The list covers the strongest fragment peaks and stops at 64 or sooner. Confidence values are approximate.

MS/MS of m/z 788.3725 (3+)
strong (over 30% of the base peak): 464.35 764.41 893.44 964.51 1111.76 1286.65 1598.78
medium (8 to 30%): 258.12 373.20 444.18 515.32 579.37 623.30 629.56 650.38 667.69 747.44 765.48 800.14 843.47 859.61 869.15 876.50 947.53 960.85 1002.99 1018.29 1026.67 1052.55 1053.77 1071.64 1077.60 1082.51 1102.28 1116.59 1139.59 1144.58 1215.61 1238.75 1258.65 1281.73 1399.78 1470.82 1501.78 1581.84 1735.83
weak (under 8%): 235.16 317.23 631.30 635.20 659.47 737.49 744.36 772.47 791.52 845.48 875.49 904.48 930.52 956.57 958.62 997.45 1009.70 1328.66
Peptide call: AADADAIHPGYGFLAENADFAAR
Match confidence: 0.99
Calculated monoisotopic mass: 2362.0978 Da
Precursor mass error: -0.9 ppm
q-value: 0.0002
Measured neutral mass: 2362.096 Da
Stretches of unproven order: A1-D3, G10-Y11, A21-R23
Peaks accounted for: b3 258.12, y3 317.23, b5 444.18, y4 464.35, b6 515.32, y5 579.37, y6 650.38, a8 737.49, b8-H2O or y7-NH3 747.44, y7 764.41, y15++ 800.14, b9-NH3 845.48, y16-H2O++ 859.61, y8-H2O 875.49, y8-NH3 876.50, y8 893.44, y9-NH3 947.53, y18++ 960.85, y9 964.51, y19++ 1018.29, y20++ 1053.77, y10 1077.60, b11 1082.51, y21-H2O++ 1102.28, b12 1139.59, y12 1281.73, b13 1286.65, b14 1399.78, b15 1470.82, y14 1501.78, b16-H2O or y15-NH3 1581.84, y15 1598.78, y16 1735.83

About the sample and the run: Sample details: run type: fraction series; organism: Candidatus Nanohaloarchaeum antarcticus with Halorubrum lacusprofundi (enrichment co-culture); material: cells (whole cell protein extract); extract: SDS-PAGE gel slice, in-gel trypsin digest; fraction: gel slice 95-175 kDa. Digestion of the proteins employed trypsin. Instrument of acquisition: Orbitrap Fusion Lumos. Fragment masses are of low resolution, good to about 0.5 m/z.